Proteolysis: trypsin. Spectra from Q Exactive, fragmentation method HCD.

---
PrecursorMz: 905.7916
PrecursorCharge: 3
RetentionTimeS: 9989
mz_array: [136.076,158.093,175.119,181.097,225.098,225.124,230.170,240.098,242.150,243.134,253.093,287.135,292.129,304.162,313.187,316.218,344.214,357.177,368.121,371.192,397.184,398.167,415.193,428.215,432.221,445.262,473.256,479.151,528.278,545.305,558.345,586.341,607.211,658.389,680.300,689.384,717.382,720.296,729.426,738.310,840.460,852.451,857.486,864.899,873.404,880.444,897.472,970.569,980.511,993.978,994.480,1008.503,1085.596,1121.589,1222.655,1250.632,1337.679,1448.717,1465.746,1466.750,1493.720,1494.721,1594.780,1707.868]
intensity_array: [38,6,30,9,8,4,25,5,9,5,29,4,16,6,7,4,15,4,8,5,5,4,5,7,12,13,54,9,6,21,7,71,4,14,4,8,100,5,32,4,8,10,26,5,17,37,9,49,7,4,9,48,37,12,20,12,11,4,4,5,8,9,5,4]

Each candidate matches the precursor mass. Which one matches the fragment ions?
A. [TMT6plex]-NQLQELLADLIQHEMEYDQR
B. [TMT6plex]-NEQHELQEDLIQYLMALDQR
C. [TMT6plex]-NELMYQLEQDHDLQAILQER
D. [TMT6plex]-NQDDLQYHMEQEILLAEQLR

C
Per candidate, the matched b and y ions number 2 for A, 5 for B, 25 for C and 5 for D.

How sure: very strong
Fragment assignments: y1 +R = 175.119, y2 +E = 304.162, y3 +Q = 432.221, y4 +L = 545.305, y5 +I = 658.389, y6 +A = 729.426, y7 +Q = 857.486, y8 +L = 970.569, y9 +D = 1085.596, y10 +H = 1222.655, y11 +D = 1337.679, y12 +Q = 1465.746, y13 +E = 1594.780, y14 +L = 1707.868, b1 +[TMT6plex]-N = 344.214, b2 +E = 473.256, b3 +L = 586.341, b4 +M = 717.382, b5 +Y = 880.444, b6 +Q = 1008.503, b7 +L = 1121.589, b8 +E = 1250.632, b10 +QD = 1493.720, b12(2+) +HD = 873.404, b14(2+) +LQ = 993.978, y1-NH3 = 158.093, y2-NH3 = 287.135, y3-NH3 = 415.193, y4-NH3 = 528.278, y7-NH3 = 840.460, y12-NH3 = 1448.717, b12-NH3(2+) = 864.899, a1 = 316.218, a2 = 445.262, a3 = 558.345, a4 = 689.384, a5 = 852.451, a6 = 980.511, internal DH-CO = 225.098, internal EL-H2O = 225.124, internal QL = 242.150, internal EL = 243.134, internal DH = 253.093, internal YQ = 292.129, internal LQA = 313.187, internal DLQ = 357.177, internal DHD = 368.121, internal QLE = 371.192, internal DLQA = 428.215, imm. Y = 136.076, tag ion = 230.170, b14(2+) 13C = 994.480, y12 13C = 1466.750, b10 13C = 1494.721